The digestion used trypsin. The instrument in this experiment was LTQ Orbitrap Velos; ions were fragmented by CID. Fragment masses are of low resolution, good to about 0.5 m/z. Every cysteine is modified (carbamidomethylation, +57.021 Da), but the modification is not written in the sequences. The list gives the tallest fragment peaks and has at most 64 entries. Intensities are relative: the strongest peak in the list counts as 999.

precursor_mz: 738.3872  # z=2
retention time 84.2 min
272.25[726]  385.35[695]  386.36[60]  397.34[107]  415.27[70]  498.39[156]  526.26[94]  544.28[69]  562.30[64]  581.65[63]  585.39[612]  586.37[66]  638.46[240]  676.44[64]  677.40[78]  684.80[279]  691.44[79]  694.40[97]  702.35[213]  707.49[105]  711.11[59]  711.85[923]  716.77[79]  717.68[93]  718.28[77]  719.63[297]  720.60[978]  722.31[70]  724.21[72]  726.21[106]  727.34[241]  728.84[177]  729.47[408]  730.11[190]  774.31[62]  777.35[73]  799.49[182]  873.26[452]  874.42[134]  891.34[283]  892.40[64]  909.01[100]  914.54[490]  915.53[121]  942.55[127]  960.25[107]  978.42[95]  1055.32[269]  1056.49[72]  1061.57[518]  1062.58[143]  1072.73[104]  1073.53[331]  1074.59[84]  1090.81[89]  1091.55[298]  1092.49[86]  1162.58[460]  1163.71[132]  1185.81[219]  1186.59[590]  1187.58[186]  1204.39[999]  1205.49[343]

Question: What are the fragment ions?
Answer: 272.25 is y2+ | 385.35 is y3+ | 386.36 is y3+ M+1 | 397.34 is b4-H2O+ | 415.27 is b4+ | 498.39 is y4+ | 544.28 is b5-H2O+ | 562.30 is b5+ | 585.39 is y5+ | 586.37 is y5+ M+1 | 638.46 is y11++ | 677.40 is b6+ | 729.47 is prec-H2O++ | 774.31 is b7-H2O+ | 799.49 is y7+ | 891.34 is b8+ | 892.40 is b8+ M+1 | 914.54 is y8+ | 915.53 is y8+ M+1 | 978.42 is b9+ | 1061.57 is y9+ | 1062.58 is y9+ M+1 | 1073.53 is b10-H2O+ | 1074.59 is b10-H2O+ M+1 | 1091.55 is b10+ | 1092.49 is b10+ M+1 | 1162.58 is y10+ | 1163.71 is y10+ M+1 | 1186.59 is b11-H2O+ | 1187.58 is b11-H2O+ M+1 | 1204.39 is b11+ | 1205.49 is b11+ M+1

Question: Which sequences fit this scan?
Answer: EALTFDDVSLIPR
Probability correct: 99%

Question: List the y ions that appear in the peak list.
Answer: y2, y3, y4, y5, y7, y8, y9, y10 and y11.

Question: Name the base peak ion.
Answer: The identity of the m/z 1204.39 peak is b11+: the first 11 residues (EALTFDDVSLI), charge 1+.